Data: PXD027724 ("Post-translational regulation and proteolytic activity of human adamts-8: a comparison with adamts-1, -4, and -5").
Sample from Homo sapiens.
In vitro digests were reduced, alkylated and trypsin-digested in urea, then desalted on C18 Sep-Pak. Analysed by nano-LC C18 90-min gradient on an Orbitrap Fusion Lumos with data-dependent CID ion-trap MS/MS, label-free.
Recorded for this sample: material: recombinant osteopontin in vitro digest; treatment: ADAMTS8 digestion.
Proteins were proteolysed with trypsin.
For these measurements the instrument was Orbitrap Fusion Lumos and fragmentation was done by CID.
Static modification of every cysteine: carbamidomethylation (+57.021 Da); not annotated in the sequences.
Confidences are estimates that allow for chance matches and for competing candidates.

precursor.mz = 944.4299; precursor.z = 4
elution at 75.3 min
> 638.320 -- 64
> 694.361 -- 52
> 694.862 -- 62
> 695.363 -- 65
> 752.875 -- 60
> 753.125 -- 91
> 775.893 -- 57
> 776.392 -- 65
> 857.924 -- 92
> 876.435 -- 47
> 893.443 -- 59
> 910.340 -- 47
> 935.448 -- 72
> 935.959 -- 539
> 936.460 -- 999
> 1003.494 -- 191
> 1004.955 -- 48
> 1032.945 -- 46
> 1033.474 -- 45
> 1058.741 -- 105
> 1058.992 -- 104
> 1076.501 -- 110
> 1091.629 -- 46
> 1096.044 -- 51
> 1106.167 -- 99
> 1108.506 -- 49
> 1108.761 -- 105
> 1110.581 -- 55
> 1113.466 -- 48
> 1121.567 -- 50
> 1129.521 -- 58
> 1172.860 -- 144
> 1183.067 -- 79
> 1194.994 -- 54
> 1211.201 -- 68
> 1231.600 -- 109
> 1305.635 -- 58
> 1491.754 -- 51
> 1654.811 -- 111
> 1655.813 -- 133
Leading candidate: unidentified